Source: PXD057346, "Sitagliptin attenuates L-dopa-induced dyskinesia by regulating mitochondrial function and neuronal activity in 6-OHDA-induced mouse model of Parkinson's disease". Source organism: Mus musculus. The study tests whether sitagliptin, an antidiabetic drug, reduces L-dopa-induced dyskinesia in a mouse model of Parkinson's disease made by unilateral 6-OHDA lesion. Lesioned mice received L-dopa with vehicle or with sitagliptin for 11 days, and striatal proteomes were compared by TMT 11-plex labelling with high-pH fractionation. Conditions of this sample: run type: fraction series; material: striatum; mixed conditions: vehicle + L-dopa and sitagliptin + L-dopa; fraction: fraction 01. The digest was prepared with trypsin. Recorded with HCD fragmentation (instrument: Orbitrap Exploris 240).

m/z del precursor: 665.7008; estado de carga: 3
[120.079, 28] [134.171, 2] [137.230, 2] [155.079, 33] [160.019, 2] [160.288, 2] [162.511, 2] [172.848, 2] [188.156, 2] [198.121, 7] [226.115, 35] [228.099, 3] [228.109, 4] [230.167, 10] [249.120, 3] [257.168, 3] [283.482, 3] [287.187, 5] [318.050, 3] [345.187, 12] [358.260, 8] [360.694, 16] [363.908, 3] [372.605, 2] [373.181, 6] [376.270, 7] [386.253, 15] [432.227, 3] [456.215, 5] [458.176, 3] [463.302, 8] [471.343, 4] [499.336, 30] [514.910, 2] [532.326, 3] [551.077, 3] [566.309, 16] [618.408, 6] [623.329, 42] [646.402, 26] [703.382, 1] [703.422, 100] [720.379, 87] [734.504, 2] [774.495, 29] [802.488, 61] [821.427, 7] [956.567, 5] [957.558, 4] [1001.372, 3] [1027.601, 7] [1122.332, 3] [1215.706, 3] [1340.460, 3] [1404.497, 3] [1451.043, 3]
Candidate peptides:
* [+229.1629]-GVLFGVPGAFTPGCSK[+229.1629]: firm, 99%
Matched intensity: 86%
From protein: Peroxiredoxin-5, mitochondrial (Prdx5, P99029)
Taxon: Mus musculus
Neutral mass: 1994.081 Da
Order not shown by the fragments: P7-G8
Peak annotations: immonium F (120.079), int(PG) (155.079), int(PGA) (226.115), cleaved tag (230.167), int(FT) (249.120), b1 (287.187), a2 (358.260), y5^2 (360.694), int(PGAF) (373.181), y1 (376.270), b2 (386.253), y2 (463.302), a3 (471.343), b3 (499.336), y3 (566.309), a4 (618.408), y4 (623.329), b4 (646.402), b5 (703.422), y5 (720.379), a6 (774.495), b6 (802.488), y6 (821.427), b8 (956.567), b9 (1027.601)